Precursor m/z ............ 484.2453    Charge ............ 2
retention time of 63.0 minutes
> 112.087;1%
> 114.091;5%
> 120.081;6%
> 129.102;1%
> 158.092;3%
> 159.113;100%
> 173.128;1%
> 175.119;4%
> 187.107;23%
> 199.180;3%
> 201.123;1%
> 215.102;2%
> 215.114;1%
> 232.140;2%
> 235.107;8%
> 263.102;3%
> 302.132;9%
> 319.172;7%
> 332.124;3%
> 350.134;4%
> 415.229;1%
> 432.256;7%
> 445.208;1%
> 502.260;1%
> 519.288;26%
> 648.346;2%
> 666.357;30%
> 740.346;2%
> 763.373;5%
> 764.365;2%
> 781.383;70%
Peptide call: SVDFSLSGR
Certainty: 99%
PTMs: none; Chemical formula: C41H66N12O15; Calculated monoisotopic mass: 966.4771 Da; Matched intensity: 96%; Bond coverage: 7 of 8; Protein's organism: Bos taurus; Peptide ends: one end was not made by the enzyme
Peak assignments:
> 112.087;1% = immonium R-NH3
> 114.091;5% = n/a
> 120.081;6% = immonium F
> 129.102;1% = n/a
> 158.092;3% = y1-NH3
> 159.113;100% = a2
> 173.128;1% = int. SL-CO
> 175.119;4% = y1
> 187.107;23% = b2
> 199.180;3% = n/a
> 201.123;1% = int. SL
> 215.102;2% = int. VD
> 215.114;1% = y2-NH3
> 232.140;2% = y2
> 235.107;8% = int. FS
> 263.102;3% = int. DF
> 302.132;9% = b3
> 319.172;7% = y3
> 332.124;3% = int. DFS-H2O
> 350.134;4% = int. DFS
> 415.229;1% = y4-NH3
> 432.256;7% = y4
> 445.208;1% = n/a
> 502.260;1% = y5-NH3
> 519.288;26% = y5
> 648.346;2% = y6-H2O
> 666.357;30% = y6
> 740.346;2% = n/a
> 763.373;5% = y7-H2O
> 764.365;2% = n/a
> 781.383;70% = y7

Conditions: The sample is from Bos taurus. Conditions of this sample: material: rod outer segment membranes. Proteins were proteolysed with trypsin. For these measurements the instrument was Orbitrap Exploris 480 and fragmentation was done by HCD.